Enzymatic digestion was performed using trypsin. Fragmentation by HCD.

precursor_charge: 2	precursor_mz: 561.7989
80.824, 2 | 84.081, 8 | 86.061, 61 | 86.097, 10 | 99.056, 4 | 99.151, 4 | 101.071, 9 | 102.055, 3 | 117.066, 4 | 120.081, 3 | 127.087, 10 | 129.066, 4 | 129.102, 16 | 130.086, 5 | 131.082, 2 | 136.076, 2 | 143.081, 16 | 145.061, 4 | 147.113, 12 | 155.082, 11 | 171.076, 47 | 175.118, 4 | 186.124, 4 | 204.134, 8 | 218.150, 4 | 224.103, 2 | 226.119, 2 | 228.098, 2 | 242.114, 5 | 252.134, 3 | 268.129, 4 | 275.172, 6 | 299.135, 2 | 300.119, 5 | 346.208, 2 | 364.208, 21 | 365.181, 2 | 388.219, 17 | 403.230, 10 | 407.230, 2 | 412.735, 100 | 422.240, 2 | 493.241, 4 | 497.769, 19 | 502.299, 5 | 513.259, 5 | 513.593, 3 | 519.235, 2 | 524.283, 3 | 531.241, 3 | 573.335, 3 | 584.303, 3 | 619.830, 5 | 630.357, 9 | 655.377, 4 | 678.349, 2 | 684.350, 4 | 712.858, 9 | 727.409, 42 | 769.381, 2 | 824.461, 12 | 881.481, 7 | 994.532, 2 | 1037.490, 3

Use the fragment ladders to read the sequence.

Precursor m/z 561.7989, charge 2+, neutral mass 1121.583 Da.

The y ions, taken from the C-terminus, build up from water plus a proton (19.018):
y1 147.113: +128.095 = K
y2 204.134: +57.021 = G
y3 275.172: +71.038 = A
y4 346.208: +71.036 = A
y5 403.230: +57.022 = G
y6 502.299: +99.069 = V
y7 573.335: +71.036 = A
y8 630.357: +57.022 = G
y9 727.409: +97.052 = P
y10 824.461: +97.052 = P
y11 881.481: +57.020 = G
y12 994.532: +113.051 = P(+15.99)
Last y ion to whole peptide (MH+): 128.06 = a gap that fits Q, or A + G (order open)

b-ion ladder, read starting at the N-terminus, from a single proton (1.007):
b(n) 129.066: +128.059 = a gap that fits Q, or A + G (order open)
b(n) 242.114: +113.048 = P(+15.99)
b(n) 299.135: +57.021 = G
b(n) 493.241: +194.106 = tentatively P + P

Putting the steps together: [gap 128.059]P(+15.99)GPPGAVGAAGK. This is not a full sequence.

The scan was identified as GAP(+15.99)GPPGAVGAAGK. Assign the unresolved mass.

128.059 = GA (calculated 128.059)
Peptide mass: 1121.583 Da (calculated).

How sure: 90%
Annotation: {"immonium K-NH3": 84.081, "a2": 101.071, "int GP-CO": 127.087, "b2": 129.066, "y1-H2O": 129.102, "y1-NH3": 130.086, "int AA": 143.081, "y1": 147.113, "int GP": 155.082, "int P(+15.99)G": 171.076, "y2-H2O": 186.124, "y2": 204.134, "b3-H2O": 224.103, "int PGA": 226.119, "b3": 242.114, "int GPP": 252.134, "int P(+15.99)GP": 268.129, "y3": 275.172, "b4": 299.135, "y4": 346.208, "y9++": 364.208, "int P(+15.99)GPP": 365.181, "y5": 403.230, "y10++": 412.735, "int PPGAV": 422.240, "b6": 493.241, "y12++": 497.769, "y6": 502.299, "y7": 573.335, "y8": 630.357, "y9": 727.409, "y10": 824.461, "y11": 881.481, "y12": 994.532}